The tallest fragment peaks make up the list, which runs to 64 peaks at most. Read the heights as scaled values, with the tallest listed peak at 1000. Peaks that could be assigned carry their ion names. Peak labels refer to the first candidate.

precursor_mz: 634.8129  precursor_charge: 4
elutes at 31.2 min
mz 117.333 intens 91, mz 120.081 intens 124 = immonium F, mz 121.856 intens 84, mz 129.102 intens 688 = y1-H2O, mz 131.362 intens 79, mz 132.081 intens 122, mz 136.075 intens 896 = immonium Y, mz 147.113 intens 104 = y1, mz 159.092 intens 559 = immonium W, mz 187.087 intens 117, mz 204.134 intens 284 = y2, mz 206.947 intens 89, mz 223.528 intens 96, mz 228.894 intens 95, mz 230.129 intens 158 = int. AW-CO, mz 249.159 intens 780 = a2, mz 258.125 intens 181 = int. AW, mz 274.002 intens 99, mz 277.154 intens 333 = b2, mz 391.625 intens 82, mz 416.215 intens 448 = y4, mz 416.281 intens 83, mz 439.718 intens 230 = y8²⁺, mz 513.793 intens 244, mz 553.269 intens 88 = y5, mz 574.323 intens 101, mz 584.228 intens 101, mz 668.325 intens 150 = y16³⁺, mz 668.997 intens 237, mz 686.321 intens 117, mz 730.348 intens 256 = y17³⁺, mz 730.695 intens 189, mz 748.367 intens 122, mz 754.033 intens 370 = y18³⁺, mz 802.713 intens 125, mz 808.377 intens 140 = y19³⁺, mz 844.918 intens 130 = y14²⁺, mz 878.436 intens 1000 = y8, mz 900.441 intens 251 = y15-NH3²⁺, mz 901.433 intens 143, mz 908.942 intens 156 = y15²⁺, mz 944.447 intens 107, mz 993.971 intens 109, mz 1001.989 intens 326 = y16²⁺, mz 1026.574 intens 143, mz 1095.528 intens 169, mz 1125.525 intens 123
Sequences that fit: {"IYAWWQEKDYFKPEVHPDGK": "firm, 99%"}
Formula: C122H166N28O32
Precursor error: +0.1 ppm
Matched intensity: 71%
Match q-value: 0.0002
Protein match: Valine--tRNA ligase (valS, A0A4P9C404)
Location: 18-37

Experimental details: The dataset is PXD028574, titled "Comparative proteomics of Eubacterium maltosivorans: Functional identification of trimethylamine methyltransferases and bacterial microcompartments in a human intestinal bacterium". The origin of the sample is Eubacterium maltosivorans. Eubacterium maltosivorans, a human gut bacterium, was grown on different quaternary amines (carnitine, choline, betaine) and a further condition to identify proteins such as trimethylamine methyltransferases and bacterial microcompartment proteins involved in their degradation. Each condition was done in two biological replicates and analysed by shotgun proteomics. The proteins underwent trypsin digestion. Instrument: Orbitrap Exploris 480; fragmentation: HCD.